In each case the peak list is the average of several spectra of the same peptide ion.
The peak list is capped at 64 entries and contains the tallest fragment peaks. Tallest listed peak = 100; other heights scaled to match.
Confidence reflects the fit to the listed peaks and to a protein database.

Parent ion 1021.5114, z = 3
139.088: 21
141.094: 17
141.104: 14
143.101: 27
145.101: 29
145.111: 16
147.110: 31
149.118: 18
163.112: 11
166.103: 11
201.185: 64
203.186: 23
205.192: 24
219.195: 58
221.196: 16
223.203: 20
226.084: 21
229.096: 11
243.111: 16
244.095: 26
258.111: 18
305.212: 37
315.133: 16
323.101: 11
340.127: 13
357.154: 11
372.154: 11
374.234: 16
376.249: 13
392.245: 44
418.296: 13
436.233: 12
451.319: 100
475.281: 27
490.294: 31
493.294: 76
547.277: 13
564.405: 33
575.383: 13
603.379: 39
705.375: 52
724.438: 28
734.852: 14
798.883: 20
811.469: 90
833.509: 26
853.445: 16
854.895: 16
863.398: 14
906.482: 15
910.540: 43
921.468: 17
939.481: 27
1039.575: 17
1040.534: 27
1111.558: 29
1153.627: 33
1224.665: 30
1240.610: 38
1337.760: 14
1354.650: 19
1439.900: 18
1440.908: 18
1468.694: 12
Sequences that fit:
1) (itraq8)-STPDFSTAENNQELANEVSC(cam)LK(itraq8)	high, 99%
Molecular formula: C115[13C]14H208N34[15N]2O47S; Calculated monoisotopic mass: 3061.5124 Da; Explained intensity: 56%; Backbone bonds with an ion: 18 of 21; Source protein: Uncharacterized protein YecF (yecF, P0AD07); Protein's organism: Escherichia coli
Explained peaks:
ion	m/z
y1	451.319
y4	811.469
b2	493.294
b4	705.375
b1	392.245
y5	910.540
b9	1240.610
intact tag	305.212
y7	1153.627
y2	564.405
y8	1224.665
b8	1111.558
y3	724.438
b7	1040.534
b2-H2O	475.281
b6	939.481
int. EN	244.095
int. EN-H2O	226.084
b10	1354.650
int. QE	258.111
y6	1039.575
b6-H2O	921.468
int. NQ	243.111
int. AEN	315.133
y9	1337.760
b11	1468.694
int. NQE	372.154
int. NN	229.096
int. NNQ	357.154

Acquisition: Sample from Escherichia coli. Fragmented using HCD.